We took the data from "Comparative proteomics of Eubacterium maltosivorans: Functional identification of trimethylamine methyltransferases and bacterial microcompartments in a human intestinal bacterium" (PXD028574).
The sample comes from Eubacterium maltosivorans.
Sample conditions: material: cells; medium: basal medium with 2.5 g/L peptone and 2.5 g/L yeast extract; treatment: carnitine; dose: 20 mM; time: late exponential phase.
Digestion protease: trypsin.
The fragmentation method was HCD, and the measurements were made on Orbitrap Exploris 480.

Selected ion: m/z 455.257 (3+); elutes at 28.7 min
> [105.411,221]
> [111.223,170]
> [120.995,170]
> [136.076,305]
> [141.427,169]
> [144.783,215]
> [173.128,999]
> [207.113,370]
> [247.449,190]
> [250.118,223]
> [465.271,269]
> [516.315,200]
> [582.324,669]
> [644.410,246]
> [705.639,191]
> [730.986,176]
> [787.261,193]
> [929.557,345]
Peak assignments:
136.076  Y immonium
173.128  a(2)
465.271  y(8)²⁺
516.315  y(4)
582.324  y(10)²⁺
644.410  y(5)
929.557  y(8)
Suggested sequence: TVAYDGIKDLLR, probability 0.90
PTMs: none; Protein match: Phosphoglycolate phosphatase (CPZ25_015365, A0A4P9CAL7); Protein's organism: Eubacterium maltosivorans; Stretches of unproven order: T1-V2, A3-Y4, D5-I7, D9-R12